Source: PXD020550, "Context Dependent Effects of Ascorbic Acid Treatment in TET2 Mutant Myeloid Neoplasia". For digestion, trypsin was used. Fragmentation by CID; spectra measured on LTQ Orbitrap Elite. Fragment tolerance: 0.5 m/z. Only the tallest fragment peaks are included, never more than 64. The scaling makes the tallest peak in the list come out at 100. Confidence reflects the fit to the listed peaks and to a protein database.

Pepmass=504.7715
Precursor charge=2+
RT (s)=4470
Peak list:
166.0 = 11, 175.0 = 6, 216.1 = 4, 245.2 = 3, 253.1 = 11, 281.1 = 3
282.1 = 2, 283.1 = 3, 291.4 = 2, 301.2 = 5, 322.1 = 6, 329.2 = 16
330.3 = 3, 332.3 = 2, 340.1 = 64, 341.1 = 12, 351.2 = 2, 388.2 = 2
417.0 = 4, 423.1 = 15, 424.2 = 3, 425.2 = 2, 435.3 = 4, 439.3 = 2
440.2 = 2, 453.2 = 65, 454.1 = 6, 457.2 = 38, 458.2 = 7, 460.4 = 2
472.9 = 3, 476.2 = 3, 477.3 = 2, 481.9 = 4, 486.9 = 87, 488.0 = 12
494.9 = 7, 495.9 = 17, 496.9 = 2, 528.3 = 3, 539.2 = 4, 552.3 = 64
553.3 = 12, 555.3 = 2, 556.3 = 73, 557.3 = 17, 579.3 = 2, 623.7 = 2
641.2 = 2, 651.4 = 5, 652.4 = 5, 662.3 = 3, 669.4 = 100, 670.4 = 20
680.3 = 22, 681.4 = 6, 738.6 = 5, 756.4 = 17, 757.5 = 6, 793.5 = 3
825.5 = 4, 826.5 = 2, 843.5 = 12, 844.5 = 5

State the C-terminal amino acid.
It is phenylalanine (F).

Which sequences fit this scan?
1) SGAIQVLSSF | confident

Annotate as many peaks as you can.
y1 +F: 166.0
y2 +S: 253.1
y3 +S: 340.1
y4 +L: 453.2
y5 +V: 552.3
y6 +Q: 680.3
y7 +I: 793.5
b3 +SGA: 216.1
b4 +I: 329.2
b5 +Q: 457.2
b6 +V: 556.3
b7 +L: 669.4
b8 +S: 756.4
b9 +S: 843.5
y3-H2O: 322.1
y6-H2O: 662.3
b6-NH3: 539.2
b7-H2O: 651.4
b7-NH3: 652.4
b9-H2O: 825.5
a4: 301.2
a6: 528.3
parent-H2O(2+): 495.9
y4 13C: 454.1
b5 13C: 458.2
y5 13C: 553.3
b6 13C: 557.3
b7 13C: 670.4
y6 13C: 681.4
b8 13C: 757.5
b9 13C: 844.5

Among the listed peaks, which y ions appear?
y1, y2, y3, y4, y5, y6 and y7.

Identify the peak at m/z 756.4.
What appears at m/z 756.4 is b8, namely the first 8 residues (SGAIQVLS), charge 1+.

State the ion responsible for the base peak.
At m/z 669.4 the ion is b7, which denotes the first 7 residues (SGAIQVL), charge 1+.